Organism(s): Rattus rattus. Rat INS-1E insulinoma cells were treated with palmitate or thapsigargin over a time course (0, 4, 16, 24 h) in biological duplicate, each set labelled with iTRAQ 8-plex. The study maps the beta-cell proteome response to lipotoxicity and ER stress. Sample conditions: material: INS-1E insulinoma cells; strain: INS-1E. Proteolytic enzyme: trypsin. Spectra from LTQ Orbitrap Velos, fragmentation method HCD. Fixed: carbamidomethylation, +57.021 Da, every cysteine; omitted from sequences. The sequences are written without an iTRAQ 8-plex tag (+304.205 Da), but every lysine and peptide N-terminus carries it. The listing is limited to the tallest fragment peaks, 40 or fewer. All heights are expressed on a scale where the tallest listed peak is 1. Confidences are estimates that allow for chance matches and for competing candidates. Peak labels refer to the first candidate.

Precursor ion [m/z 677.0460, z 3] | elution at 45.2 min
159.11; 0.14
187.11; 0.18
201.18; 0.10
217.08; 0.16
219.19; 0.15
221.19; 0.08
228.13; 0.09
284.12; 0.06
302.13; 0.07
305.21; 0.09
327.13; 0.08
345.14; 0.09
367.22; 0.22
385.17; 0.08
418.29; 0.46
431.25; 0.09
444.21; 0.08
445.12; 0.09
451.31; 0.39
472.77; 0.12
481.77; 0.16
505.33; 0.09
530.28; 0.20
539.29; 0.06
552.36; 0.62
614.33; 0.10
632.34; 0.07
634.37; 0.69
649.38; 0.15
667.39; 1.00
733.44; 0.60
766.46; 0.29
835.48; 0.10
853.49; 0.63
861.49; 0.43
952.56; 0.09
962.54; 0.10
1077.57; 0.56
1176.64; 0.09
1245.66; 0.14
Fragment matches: y1 +K (451.31), y2 +T (552.36), y3 +D (667.39), y4 +V (766.46), y5 +S (853.49), y6 +V (952.56), b1 +I (418.29), b2 +S (505.33), b3 +E (634.37), b4 +V (733.44), b5 +Q (861.49), b6 +T (962.54), b7 +D (1077.57), b8 +V (1176.64), y3-H2O (649.38), y5-H2O (835.48), b9-H2O (1245.66), internal VS-CO (159.11), internal VS (187.11), internal SE (217.08), internal VQ (228.13), internal DVS-H2O (284.12), internal DVS (302.13), internal QTD-H2O (327.13), internal QTD (345.14), internal SEVQ (444.21), tag ion (305.21)
Top candidate: ISEVQTDVSVDTK - 0.99
Modified residues: only the fixed ones | Elemental formula: C73[13C]14H149N21[15N]2O31 | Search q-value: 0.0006 | Protein match: Twinfilin-1 (Twf1, Q5RJR2) | Measured neutral mass: 2028.116 Da